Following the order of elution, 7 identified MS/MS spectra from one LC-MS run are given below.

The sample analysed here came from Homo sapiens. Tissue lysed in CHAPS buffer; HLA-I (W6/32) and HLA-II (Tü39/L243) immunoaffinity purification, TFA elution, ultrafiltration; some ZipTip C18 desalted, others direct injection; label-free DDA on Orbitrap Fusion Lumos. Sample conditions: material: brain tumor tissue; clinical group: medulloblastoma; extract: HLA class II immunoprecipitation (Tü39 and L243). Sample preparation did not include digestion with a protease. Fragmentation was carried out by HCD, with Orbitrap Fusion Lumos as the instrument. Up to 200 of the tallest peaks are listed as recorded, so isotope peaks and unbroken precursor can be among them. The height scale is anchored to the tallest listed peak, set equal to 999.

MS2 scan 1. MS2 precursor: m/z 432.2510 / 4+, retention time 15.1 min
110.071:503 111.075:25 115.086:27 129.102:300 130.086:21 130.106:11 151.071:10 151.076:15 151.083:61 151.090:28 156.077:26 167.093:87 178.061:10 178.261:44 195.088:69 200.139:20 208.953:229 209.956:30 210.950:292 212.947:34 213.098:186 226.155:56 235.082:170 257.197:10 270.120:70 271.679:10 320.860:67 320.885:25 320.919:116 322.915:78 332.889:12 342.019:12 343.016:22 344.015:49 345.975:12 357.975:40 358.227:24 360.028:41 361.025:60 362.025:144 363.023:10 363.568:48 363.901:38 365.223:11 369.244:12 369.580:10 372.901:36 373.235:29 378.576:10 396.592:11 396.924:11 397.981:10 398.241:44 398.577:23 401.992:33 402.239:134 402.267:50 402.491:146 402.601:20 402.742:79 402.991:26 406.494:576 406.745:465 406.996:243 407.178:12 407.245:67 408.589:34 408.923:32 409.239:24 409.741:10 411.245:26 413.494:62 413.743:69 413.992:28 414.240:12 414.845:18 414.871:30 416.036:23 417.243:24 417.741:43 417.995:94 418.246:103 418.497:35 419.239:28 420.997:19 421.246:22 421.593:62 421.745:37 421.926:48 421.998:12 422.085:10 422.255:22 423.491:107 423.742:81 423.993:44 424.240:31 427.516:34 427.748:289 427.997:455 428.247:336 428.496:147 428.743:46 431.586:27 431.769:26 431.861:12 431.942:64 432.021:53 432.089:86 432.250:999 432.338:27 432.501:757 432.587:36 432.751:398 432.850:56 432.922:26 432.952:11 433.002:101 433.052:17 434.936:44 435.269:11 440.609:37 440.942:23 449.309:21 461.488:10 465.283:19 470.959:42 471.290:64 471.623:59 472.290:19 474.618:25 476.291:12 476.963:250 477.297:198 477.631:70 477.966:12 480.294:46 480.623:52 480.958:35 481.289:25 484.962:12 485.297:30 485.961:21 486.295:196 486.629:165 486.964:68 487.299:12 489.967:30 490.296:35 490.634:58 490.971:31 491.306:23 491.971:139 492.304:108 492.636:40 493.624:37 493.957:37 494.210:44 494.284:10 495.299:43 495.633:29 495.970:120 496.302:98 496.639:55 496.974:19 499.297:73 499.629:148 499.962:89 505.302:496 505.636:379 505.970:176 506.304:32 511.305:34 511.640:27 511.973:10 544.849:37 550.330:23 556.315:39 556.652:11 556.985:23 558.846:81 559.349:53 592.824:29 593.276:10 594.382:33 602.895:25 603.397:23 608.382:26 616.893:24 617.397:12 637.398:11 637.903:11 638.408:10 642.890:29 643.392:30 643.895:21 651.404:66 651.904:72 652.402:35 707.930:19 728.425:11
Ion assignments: 213.098: y2, 270.120: y3, 407.178: y4, 494.210: y5, 593.276: y6, 592.824: y11(2+), 271.679: b4(2+), 332.889: b8(3+), 378.576: b9(3+), 616.893: b10(2+), 440.609: b11(3+), 486.295: b12(3+), 505.302: b13(3+), 195.088: y2-H2O, 558.846: b9-NH3(2+), 608.382: b10-NH3(2+), 651.404: b11-H2O(2+), 427.748: precursor-H2O(4+), 427.997: precursor-NH3(4+), 432.250: precursor(4+), 110.071: immonium H, 111.075: immonium H isotope, 428.247: precursor-NH3(4+) isotope, 428.496: precursor-NH3(4+) 2nd isotope, 428.743: precursor-NH3(4+) 3rd isotope, 432.501: precursor(4+) isotope, 432.751: precursor(4+) 2nd isotope, 440.942: b11(3+) isotope, 486.629: b12(3+) isotope, 486.964: b12(3+) 2nd isotope, 487.299: b12(3+) 3rd isotope, 505.636: b13(3+) isotope, 505.970: b13(3+) 2nd isotope, 506.304: b13(3+) 3rd isotope, 559.349: b9-NH3(2+) isotope, 617.397: b10(2+) isotope, 651.904: b11-H2O(2+) isotope, 652.402: b11-H2O(2+) 2nd isotope
Candidate sequences:
1. RKTRKLRGHVSHGHG: 90%
Share of listed intensity explained: 42%; Order not shown by the fragments: R1-R4, K5-G8, H14-G15

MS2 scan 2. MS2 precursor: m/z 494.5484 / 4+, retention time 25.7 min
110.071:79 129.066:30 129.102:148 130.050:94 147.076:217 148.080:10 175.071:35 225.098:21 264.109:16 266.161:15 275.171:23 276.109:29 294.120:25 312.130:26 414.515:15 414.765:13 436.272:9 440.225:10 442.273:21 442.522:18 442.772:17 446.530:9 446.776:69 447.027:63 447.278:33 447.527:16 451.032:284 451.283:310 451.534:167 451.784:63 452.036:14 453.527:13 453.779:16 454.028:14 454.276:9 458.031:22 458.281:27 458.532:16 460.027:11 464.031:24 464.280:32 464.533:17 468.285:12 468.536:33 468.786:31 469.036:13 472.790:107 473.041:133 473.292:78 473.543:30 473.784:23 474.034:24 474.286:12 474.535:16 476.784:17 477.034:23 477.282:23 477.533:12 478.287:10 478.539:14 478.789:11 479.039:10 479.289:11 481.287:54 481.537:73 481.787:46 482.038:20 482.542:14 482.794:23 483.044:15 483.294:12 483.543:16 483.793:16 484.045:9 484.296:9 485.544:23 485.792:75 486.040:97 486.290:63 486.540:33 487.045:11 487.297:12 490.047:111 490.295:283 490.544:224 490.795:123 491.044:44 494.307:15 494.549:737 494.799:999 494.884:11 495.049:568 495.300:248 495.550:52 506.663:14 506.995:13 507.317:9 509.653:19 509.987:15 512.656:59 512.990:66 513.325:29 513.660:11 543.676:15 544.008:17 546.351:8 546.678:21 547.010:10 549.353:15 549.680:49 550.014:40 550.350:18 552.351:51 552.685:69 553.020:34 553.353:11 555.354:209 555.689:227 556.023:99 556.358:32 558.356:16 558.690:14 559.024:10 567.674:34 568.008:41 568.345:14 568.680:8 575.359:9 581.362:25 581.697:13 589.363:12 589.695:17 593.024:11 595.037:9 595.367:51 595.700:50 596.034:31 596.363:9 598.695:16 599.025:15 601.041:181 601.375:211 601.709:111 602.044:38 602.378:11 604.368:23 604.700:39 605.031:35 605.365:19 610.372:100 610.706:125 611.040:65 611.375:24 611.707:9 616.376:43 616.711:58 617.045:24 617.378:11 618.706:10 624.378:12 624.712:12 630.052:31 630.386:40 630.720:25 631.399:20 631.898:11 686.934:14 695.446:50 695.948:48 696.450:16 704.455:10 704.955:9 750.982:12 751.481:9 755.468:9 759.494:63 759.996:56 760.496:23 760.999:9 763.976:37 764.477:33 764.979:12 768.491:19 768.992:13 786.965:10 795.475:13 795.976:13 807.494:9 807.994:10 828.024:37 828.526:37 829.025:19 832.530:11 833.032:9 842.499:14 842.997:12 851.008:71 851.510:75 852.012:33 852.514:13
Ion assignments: 147.076: y1, 275.171: y2, 512.656: y12(3+), 832.530: y13(2+), 555.354: y13(3+), 601.041: y14(3+), 451.032: y14(4+), 630.052: y15(3+), 472.790: y15(4+), 175.071: b2, 312.130: b3, 440.225: b4, 786.965: b13(2+), 851.008: b14(2+), 567.674: b14(3+), 610.372: b15(3+), 129.066: y1-H2O, 130.050: y1-NH3, 294.120: b3-H2O, 842.499: b14-NH3(2+), 490.047: precursor-H2O(4+), 490.295: precursor-NH3(4+), 494.549: precursor(4+), 110.071: immonium H, 148.080: y1 isotope, 451.283: y14(4+) isotope, 451.534: y14(4+) 2nd isotope, 451.784: y14(4+) 3rd isotope, 473.041: y15(4+) isotope, 473.292: y15(4+) 2nd isotope, 473.543: y15(4+) 3rd isotope, 490.544: precursor-NH3(4+) isotope, 490.795: precursor-NH3(4+) 2nd isotope, 491.044: precursor-NH3(4+) 3rd isotope, 494.799: precursor(4+) isotope, 495.049: precursor(4+) 2nd isotope, 495.300: precursor(4+) 3rd isotope, 512.990: y12(3+) isotope, 513.325: y12(3+) 2nd isotope, 513.660: y12(3+) 3rd isotope, 555.689: y13(3+) isotope, 556.023: y13(3+) 2nd isotope, 556.358: y13(3+) 3rd isotope, 568.008: b14(3+) isotope, 568.345: b14(3+) 2nd isotope, 568.680: b14(3+) 3rd isotope, 601.375: y14(3+) isotope, 601.709: y14(3+) 2nd isotope, 602.044: y14(3+) 3rd isotope, 610.706: b15(3+) isotope, 611.040: b15(3+) 2nd isotope, 611.375: b15(3+) 3rd isotope, 630.386: y15(3+) isotope, 630.720: y15(3+) 2nd isotope, 833.032: y13(2+) isotope, 842.997: b14-NH3(2+) isotope, 851.510: b14(2+) isotope, 852.012: b14(2+) 2nd isotope, 852.514: b14(2+) 3rd isotope
Candidate sequences:
1. SSHKTFRIKRFLAKKQ: 90%
Share of listed intensity explained: 68%; Order not shown by the fragments: T5-A13

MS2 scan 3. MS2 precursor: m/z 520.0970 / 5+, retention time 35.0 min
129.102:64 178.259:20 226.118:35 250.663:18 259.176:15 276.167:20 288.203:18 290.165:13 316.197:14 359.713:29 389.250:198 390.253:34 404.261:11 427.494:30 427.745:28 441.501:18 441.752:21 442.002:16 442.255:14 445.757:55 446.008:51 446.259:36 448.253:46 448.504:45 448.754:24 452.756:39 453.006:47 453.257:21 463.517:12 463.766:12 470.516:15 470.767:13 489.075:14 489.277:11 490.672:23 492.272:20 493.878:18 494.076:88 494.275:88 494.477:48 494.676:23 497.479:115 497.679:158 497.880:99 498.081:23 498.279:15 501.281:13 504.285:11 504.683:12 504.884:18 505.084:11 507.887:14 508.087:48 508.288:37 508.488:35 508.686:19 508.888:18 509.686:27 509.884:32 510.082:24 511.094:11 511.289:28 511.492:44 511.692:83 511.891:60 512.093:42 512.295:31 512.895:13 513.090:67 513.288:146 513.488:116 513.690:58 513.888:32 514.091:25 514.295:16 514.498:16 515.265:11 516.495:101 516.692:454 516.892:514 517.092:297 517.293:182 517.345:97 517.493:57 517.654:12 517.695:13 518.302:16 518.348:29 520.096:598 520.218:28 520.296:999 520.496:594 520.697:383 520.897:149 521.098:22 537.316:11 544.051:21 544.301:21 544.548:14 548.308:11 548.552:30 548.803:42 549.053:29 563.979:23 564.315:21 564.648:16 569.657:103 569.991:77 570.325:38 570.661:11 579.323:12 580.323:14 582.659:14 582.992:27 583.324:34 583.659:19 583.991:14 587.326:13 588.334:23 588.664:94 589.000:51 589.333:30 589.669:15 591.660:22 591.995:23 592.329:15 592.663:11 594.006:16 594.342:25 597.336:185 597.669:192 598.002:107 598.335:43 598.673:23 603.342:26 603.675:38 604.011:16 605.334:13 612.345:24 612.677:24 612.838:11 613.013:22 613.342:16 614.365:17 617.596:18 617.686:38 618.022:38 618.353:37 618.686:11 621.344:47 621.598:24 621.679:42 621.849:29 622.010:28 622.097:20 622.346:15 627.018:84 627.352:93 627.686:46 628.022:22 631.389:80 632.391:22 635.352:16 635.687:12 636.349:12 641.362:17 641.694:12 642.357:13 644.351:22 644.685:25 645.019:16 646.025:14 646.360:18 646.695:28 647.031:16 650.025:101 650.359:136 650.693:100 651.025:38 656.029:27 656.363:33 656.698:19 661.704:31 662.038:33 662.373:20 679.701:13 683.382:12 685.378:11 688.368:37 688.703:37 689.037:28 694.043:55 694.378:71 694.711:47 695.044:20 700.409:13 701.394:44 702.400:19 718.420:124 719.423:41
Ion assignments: 288.203: y2, 389.250: y3, 517.345: y4, 259.176: y4(2+), 631.389: y5, 316.197: y5(2+), 718.420: y6, 359.713: y6(2+), 445.757: y8(2+), 537.316: b8(2+), 569.657: b13(3+), 603.342: b14(3+), 627.018: b15(3+), 656.029: b16(3+), 694.043: b17(3+), 250.663: y4-NH3(2+), 614.365: y5-NH3, 700.409: y6-H2O, 701.394: y6-NH3, 516.495: precursor-H2O(5+), 516.692: precursor-NH3(5+), 520.096: precursor(5+), 390.253: y3 isotope, 446.259: y8(2+) isotope, 516.892: precursor-NH3(5+) isotope, 517.092: precursor-NH3(5+) 2nd isotope, 517.293: precursor-NH3(5+) 3rd isotope, 520.296: precursor(5+) isotope, 520.496: precursor(5+) 2nd isotope, 520.697: precursor(5+) 3rd isotope, 569.991: b13(3+) isotope, 570.325: b13(3+) 2nd isotope, 570.661: b13(3+) 3rd isotope, 603.675: b14(3+) isotope, 604.011: b14(3+) 2nd isotope, 627.352: b15(3+) isotope, 627.686: b15(3+) 2nd isotope, 628.022: b15(3+) 3rd isotope, 632.391: y5 isotope, 656.363: b16(3+) isotope, 656.698: b16(3+) 2nd isotope, 694.378: b17(3+) isotope, 694.711: b17(3+) 2nd isotope, 695.044: b17(3+) 3rd isotope, 702.400: y6-NH3 isotope, 719.423: y6 isotope
Candidate sequences:
1. VQRLTYRRRLSYNTASNKTRL: 90%
Share of listed intensity explained: 52%; Order not shown by the fragments: V1-R8, R9-N13, R20-L21

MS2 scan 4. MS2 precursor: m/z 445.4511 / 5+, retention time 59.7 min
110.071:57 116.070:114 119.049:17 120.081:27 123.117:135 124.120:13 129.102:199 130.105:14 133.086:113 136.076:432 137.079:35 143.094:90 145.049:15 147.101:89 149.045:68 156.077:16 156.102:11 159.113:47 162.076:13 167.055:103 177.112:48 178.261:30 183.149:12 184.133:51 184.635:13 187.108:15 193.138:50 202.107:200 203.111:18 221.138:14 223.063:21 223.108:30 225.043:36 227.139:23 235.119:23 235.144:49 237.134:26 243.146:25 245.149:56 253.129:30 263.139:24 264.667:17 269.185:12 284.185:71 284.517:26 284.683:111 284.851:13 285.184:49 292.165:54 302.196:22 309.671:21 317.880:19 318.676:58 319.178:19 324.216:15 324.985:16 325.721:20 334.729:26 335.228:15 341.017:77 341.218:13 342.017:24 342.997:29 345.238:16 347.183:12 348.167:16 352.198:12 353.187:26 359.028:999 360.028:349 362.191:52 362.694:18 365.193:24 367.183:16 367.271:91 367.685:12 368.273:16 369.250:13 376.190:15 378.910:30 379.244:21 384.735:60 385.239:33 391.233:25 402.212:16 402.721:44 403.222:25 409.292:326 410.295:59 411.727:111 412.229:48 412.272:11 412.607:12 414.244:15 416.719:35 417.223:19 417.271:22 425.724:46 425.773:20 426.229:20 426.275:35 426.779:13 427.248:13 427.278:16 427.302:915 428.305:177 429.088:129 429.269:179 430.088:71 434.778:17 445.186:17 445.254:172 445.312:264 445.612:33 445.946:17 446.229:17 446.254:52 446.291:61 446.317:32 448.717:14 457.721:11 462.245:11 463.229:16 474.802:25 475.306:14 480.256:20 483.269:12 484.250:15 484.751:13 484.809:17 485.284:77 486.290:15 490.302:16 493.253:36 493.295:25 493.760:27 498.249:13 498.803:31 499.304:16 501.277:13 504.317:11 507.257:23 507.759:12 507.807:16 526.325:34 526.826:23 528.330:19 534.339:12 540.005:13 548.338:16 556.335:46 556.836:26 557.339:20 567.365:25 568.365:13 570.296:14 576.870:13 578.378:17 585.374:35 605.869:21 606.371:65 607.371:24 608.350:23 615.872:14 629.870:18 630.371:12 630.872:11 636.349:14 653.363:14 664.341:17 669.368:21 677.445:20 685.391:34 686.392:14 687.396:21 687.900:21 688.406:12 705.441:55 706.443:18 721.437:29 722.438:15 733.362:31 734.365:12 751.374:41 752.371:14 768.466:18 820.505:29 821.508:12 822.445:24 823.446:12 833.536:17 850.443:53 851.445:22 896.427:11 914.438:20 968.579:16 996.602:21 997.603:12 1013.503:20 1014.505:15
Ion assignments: 116.070: y1, 253.129: y2, 352.198: y3, 480.256: y4, 608.350: y5, 721.437: y6, 820.505: y7, 474.802: y8(2+), 556.335: y9(2+), 605.869: y10(2+), 687.396: y11(2+), 414.244: b3, 501.277: b4, 664.341: b5, 751.374: b6, 376.190: b6(2+), 850.443: b7, 425.724: b7(2+), 1013.503: b8, 507.257: b8(2+), 235.119: y2-H2O, 462.245: y4-H2O, 463.229: y4-NH3, 483.269: b4-H2O, 484.250: b4-NH3, 733.362: b6-H2O, 367.183: b6-H2O(2+), 416.719: b7-H2O(2+), 498.249: b8-H2O(2+), 636.349: a5, 822.445: a7, 110.071: immonium H, 136.076: immonium Y, 137.079: immonium Y isotope, 367.685: b6-H2O(2+) isotope, 417.223: b7-H2O(2+) isotope, 426.229: b7(2+) isotope, 475.306: y8(2+) isotope, 507.759: b8(2+) isotope, 556.836: y9(2+) isotope, 557.339: y9(2+) 2nd isotope, 687.900: y11(2+) isotope, 688.406: y11(2+) 2nd isotope, 722.438: y6 isotope, 734.365: b6-H2O isotope, 752.371: b6 isotope, 821.508: y7 isotope, 823.446: a7 isotope, 851.445: b7 isotope, 1014.505: b8 isotope
Candidate sequences:
1. RKESYSVYVYKVLKQVHP: 99%
Share of listed intensity explained: 16%; Order not shown by the fragments: R1-E3

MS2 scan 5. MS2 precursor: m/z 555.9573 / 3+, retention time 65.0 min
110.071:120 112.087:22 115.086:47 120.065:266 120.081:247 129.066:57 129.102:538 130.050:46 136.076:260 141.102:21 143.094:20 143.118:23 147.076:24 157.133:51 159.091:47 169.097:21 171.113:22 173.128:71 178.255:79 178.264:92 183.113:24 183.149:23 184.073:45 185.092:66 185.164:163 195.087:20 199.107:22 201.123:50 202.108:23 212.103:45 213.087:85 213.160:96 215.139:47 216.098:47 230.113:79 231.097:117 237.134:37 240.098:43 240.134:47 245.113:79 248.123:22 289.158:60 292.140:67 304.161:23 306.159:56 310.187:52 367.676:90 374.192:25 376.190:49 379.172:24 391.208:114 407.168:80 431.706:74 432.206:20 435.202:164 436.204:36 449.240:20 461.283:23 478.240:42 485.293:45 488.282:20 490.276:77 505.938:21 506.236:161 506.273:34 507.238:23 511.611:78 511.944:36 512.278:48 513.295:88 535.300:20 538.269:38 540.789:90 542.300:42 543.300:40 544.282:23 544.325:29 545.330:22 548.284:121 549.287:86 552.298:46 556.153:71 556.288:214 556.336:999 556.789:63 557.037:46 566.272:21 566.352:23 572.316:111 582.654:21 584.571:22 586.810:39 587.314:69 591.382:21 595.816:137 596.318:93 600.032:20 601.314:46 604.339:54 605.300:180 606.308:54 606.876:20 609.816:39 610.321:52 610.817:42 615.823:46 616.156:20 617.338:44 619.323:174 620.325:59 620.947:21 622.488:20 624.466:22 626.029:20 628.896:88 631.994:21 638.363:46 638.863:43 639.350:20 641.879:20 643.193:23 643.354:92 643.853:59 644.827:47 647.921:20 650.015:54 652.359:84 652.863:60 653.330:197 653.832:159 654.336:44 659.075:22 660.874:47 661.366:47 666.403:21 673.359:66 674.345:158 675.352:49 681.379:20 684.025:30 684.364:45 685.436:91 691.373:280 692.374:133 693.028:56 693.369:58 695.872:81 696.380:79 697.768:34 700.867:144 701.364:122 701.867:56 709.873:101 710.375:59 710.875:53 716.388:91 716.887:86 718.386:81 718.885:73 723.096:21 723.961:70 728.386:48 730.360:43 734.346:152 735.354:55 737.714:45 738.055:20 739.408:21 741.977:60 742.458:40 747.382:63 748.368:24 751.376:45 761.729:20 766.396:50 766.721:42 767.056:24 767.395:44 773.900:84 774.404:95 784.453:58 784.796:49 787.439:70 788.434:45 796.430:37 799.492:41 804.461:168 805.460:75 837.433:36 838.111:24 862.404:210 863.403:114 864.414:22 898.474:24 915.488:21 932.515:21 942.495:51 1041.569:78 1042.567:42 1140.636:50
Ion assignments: 120.065: y1, 248.123: y2, 604.339: y5, 691.373: y6, 804.461: y7, 932.515: y8, 213.087: b2, 407.168: b4, 506.236: b5, 605.300: b6, 734.346: b7, 367.676: b7(2+), 862.404: b8, 431.706: b8(2+), 609.816: b11(2+), 653.330: b12(2+), 709.873: b13(2+), 773.900: b14(2+), 230.113: y2-H2O, 231.097: y2-NH3, 587.314: y5-NH3, 673.359: y6-H2O, 674.345: y6-NH3, 915.488: y8-NH3, 718.386: y13-H2O(2+), 700.867: b13-H2O(2+), 185.092: a2, 379.172: a4, 478.240: a5, 292.140: int PGH, 391.208: int PGHV, 490.276: int PGHVV, 619.323: int PGHVVE, 110.071: immonium H, 112.087: immonium R-NH3, 432.206: b8(2+) isotope, 507.238: b5 isotope, 606.308: b6 isotope, 610.321: b11(2+) isotope, 620.325: int PGHVVE isotope, 653.832: b12(2+) isotope, 654.336: b12(2+) 2nd isotope, 675.352: y6-NH3 isotope, 692.374: y6 isotope, 701.364: b13-H2O(2+) isotope, 701.867: b13-H2O(2+) 2nd isotope, 710.375: b13(2+) isotope, 710.875: b13(2+) 2nd isotope, 718.885: y13-H2O(2+) isotope, 735.354: b7 isotope, 774.404: b14(2+) isotope, 805.460: y7 isotope, 863.403: b8 isotope, 864.414: b8 2nd isotope
Candidate sequences:
1. DPGHVVEQLSRSLQT: 99%
Share of listed intensity explained: 36%; Order not shown by the fragments: D1-P2, G3-H4

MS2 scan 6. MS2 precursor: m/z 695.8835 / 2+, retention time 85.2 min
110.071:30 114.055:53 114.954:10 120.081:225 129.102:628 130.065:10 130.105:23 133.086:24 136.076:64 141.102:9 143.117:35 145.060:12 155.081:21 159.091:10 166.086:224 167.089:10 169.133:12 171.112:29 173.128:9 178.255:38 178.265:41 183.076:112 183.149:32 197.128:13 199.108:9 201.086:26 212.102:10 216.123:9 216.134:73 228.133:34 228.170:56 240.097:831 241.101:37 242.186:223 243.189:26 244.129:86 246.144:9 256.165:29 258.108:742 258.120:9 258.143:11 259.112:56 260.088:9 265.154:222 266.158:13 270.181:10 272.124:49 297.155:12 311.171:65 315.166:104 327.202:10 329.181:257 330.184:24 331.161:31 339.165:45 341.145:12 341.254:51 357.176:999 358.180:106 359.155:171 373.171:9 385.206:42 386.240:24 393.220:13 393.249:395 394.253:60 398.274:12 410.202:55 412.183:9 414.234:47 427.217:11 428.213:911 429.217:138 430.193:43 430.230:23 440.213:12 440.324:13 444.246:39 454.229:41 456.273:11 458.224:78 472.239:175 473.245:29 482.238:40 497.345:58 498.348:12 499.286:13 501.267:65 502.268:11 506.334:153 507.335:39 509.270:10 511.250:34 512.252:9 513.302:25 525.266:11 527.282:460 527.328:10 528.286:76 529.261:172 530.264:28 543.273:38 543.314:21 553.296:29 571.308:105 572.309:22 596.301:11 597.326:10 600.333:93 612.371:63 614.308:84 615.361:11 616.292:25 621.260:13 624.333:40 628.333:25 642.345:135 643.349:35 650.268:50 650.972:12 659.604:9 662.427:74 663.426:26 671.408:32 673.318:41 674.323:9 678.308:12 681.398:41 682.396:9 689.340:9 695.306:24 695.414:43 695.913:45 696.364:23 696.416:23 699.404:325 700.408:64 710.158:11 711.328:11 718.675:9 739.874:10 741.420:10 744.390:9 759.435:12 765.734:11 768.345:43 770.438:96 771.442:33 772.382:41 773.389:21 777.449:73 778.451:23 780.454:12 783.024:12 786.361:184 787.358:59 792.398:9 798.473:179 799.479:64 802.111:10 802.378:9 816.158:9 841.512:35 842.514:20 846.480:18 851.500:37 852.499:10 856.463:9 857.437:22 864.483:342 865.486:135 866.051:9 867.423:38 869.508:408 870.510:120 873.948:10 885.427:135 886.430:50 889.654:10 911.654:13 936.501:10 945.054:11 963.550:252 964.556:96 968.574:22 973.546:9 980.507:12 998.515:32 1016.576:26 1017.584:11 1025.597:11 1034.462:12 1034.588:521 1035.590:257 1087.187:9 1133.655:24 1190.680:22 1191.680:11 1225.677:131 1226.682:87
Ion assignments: 166.086: y1, 265.154: y2, 393.249: y3, 506.334: y4, 662.427: y6, 777.449: y7, 864.483: y8, 963.550: y9, 1034.588: y10, 1133.655: y11, 1190.680: y12, 114.055: b1, 201.086: b2, 258.108: b3, 357.176: b4, 428.213: b5, 527.282: b6, 614.308: b7, 786.361: b9, 885.427: b10, 998.515: b11, 1225.677: b13, 759.435: y7-H2O, 1016.576: y10-H2O, 183.076: b2-H2O, 240.097: b3-H2O, 339.165: b4-H2O, 410.202: b5-H2O, 509.270: b6-H2O, 596.301: b7-H2O, 711.328: b8-H2O, 768.345: b9-H2O, 867.423: b10-H2O, 980.507: b11-H2O, 329.181: a4, 499.286: a6, 857.437: a10, 143.117: int VA-CO, 145.060: int SG, 171.112: int VA, 228.133: int GVA, 228.170: int KV, 242.186: int IK, 244.129: int SGV, 258.143: int AVS, 260.088: int SDG, 270.181: int VAV, 272.124: int DGV, 315.166: int SGVA, 327.202: int GVAV, 341.254: int VIK, 359.155: int VSDG, 373.171: int AVSD, 385.206: int DGVI, 398.274: int GVIK, 440.324: int VIKV, 120.081: immonium F, 167.089: y1 isotope, 241.101: b3-H2O isotope, 243.189: int IK isotope, 259.112: b3 isotope, 266.158: y2 isotope, 330.184: a4 isotope, 358.180: b4 isotope, 394.253: y3 isotope, 429.217: b5 isotope, 507.335: y4 isotope, 528.286: b6 isotope, 663.426: y6 isotope, 778.451: y7 isotope, 787.358: b9 isotope, 865.486: y8 isotope, 886.430: b10 isotope, 964.556: y9 isotope, 1017.584: y10-H2O isotope, 1035.590: y10 isotope, 1191.680: y12 isotope, 1226.682: b13 isotope
Candidate sequences:
1. [Acetyl]-ASGVAVSDGVIKVF: 99%
Share of listed intensity explained: 67%; Order not shown by the fragments: none

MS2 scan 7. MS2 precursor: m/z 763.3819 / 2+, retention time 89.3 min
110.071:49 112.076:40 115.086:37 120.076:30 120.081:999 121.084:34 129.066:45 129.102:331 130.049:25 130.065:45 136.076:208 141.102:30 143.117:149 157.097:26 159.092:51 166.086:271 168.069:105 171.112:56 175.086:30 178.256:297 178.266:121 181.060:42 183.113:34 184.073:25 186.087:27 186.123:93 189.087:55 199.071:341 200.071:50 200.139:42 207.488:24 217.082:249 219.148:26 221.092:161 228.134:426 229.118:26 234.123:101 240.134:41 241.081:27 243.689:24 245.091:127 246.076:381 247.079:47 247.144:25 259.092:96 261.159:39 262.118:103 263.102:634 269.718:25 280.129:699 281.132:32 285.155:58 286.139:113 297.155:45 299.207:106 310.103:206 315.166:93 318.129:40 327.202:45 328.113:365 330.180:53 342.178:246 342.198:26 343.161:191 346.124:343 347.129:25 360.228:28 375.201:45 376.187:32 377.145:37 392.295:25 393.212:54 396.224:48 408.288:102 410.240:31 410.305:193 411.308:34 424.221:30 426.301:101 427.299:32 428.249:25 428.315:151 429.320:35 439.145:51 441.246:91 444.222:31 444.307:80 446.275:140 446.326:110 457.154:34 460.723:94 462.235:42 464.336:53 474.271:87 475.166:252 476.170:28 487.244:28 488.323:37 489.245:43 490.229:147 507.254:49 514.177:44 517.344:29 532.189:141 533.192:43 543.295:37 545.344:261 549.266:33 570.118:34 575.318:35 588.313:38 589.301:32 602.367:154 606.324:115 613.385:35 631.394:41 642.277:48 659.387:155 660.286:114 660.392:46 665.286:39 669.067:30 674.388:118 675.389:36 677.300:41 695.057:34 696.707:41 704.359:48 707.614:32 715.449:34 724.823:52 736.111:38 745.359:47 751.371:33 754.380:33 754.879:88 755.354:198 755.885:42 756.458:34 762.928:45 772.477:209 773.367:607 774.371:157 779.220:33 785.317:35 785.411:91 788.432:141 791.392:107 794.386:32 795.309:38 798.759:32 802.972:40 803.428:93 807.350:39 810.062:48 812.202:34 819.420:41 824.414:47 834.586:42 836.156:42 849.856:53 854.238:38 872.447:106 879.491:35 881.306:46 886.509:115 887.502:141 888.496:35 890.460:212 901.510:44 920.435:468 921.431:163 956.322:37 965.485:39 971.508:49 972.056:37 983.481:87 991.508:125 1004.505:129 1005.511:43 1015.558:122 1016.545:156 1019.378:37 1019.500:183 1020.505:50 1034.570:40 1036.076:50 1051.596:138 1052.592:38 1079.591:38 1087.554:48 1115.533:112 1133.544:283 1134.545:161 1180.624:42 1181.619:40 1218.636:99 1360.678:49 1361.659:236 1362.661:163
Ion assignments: 166.086: y1, 280.129: y2, 393.212: y3, 507.254: y5, 606.324: y6, 1051.596: y10, 1180.624: y11, 130.049: b1, 217.082: b2, 346.124: b3, 475.166: b4, 532.189: b5, 660.286: b6, 773.367: b7, 920.435: b8, 460.723: b8(2+), 1019.500: b9, 1133.544: b11, 1360.678: b13, 262.118: y2-H2O, 263.102: y2-NH3, 375.201: y3-H2O, 376.187: y3-NH3, 490.229: y5-NH3, 589.301: y6-NH3, 1034.570: y10-NH3, 199.071: b2-H2O, 328.113: b3-H2O, 457.154: b4-H2O, 514.177: b5-H2O, 642.277: b6-H2O, 755.354: b7-H2O, 1115.533: b11-H2O, 189.087: a2, 318.129: a3, 991.508: a9, 754.380: precursor-H2O(2+), 129.102: int VG-CO, 143.117: int GL-CO, 157.097: int VG, 171.112: int GL, 186.123: int GK, 200.139: int LN-CO, 219.148: int FV-CO, 228.134: int LN, 241.081: int EE-H2O, 247.144: int FV, 259.092: int EE, 261.159: int LF, 285.155: int GLN, 297.155: int EGK-H2O, 299.207: int GKL, 315.166: int EGK, 327.202: int VGGL, 342.178: int GGLN, 360.228: int LFV, 428.249: int EGKL, 446.275: int GKLF, 488.323: int KLFV, 120.081: immonium F, 121.084: immonium F isotope, 281.132: y2 isotope, 347.129: b3 isotope, 476.170: b4 isotope, 533.192: b5 isotope, 774.371: b7 isotope, 921.431: b8 isotope, 1020.505: b9 isotope, 1052.592: y10 isotope, 1134.545: b11 isotope, 1181.619: y11 isotope
Candidate sequences:
1. [Acetyl]-SSEEGKLFVGGLNF: 99%
Share of listed intensity explained: 53%; Order not shown by the fragments: none